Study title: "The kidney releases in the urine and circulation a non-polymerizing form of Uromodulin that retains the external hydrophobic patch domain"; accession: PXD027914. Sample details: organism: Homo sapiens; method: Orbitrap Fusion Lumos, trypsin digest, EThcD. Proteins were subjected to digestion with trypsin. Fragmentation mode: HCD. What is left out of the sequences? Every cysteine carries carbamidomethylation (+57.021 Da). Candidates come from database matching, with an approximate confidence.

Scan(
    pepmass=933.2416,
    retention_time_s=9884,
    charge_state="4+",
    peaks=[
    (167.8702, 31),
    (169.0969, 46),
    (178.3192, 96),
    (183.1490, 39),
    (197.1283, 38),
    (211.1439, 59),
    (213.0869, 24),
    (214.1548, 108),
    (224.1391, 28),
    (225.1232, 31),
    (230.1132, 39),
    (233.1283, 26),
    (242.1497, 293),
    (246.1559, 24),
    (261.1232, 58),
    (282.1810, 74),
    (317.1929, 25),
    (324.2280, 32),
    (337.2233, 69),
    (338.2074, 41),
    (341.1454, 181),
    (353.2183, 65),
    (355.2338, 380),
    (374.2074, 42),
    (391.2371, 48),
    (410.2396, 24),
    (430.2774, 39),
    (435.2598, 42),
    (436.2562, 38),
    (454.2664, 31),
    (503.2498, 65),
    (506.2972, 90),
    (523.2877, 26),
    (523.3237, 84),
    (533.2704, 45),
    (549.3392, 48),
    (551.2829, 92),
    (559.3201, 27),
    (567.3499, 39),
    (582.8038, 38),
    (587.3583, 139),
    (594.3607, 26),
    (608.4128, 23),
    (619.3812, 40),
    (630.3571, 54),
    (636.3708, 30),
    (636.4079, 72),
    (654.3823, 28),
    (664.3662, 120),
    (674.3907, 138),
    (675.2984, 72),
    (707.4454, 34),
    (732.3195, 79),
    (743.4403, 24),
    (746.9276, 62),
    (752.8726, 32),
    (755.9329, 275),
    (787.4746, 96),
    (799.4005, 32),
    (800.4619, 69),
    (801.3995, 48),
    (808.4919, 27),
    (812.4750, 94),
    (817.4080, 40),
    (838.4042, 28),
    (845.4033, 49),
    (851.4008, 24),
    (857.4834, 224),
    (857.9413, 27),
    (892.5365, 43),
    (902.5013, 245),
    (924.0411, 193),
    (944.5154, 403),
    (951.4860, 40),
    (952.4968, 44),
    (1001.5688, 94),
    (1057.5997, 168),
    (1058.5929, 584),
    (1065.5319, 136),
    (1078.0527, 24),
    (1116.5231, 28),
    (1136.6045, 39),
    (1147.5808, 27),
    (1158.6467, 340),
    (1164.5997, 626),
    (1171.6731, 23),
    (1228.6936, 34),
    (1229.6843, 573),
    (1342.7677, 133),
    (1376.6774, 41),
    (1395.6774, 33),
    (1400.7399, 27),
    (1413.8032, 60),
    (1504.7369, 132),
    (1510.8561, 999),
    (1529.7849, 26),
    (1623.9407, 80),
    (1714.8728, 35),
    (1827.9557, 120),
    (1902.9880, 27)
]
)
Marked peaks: 197.1283: b2-H2O; 324.2280: internal PII; 341.1454: internal PDQ; 374.2074: y3-NH3; 391.2371: y3; 410.2396: b4-H2O; 503.2498: internal PYIE; 533.2704: b10 2+; 551.2829: internal PDQPI; 582.8038: b11 2+; 587.3583: y5; 664.3662: internal PDQPII; 674.3907: y6; 675.2984: internal PYIEGD; 752.8726: b14 2+; 787.4746: y7; 801.3995: b15 2+; 838.4042: b8; 857.9413: b16 2+; 902.5013: y8; 951.4860: b9; 952.4968: b9 iso1; 1001.5688: y9; 1058.5929: y10; 1065.5319: b10; 1136.6045: a11; 1147.5808: b11-NH3; 1164.5997: b11; 1171.6731: y11; 1228.6936: y12; 1376.6774: b13; 1400.7399: y14; 1504.7369: b14; 1529.7849: y15; 1714.8728: b16; 1827.9557: b17; 1902.9880: y18
Call: ITVNADHSLNVPDQPIIPYIEGDGIGVDISPVMIK
How sure: 99%
Chemical formula: C167H269N41O53S; Monoisotopic mass: 3728.9335 Da; Precursor error: +1.0 ppm; Share of listed intensity explained: 36%; Bond coverage: 20 of 34; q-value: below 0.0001; Observed mass: 3728.937 Da; Stretches of unproven order: I1-S8, P12-D13, P18-I20, G22-D23, P31-V32, M33-K35
Likely interfering peptide: QLLPAIATLSGGLAELAAR (2+), giving 242.1497: b2; 246.1559: y2; 317.1929: y3; 355.2338: b3; 430.2774: y4; 523.3237: b5; 559.3201: y5; 630.3571: y6; 636.4079: b6; 707.4454: b7; 743.4403: y7; 800.4619: y8; 808.4919: b8; 857.4834: y9; 944.5154: y10; 1057.5997: y11; 1158.6467: y12; 1229.6843: y13; 1342.7677: y14; 1413.8032: y15; 1510.8561: y16; 1623.9407: y17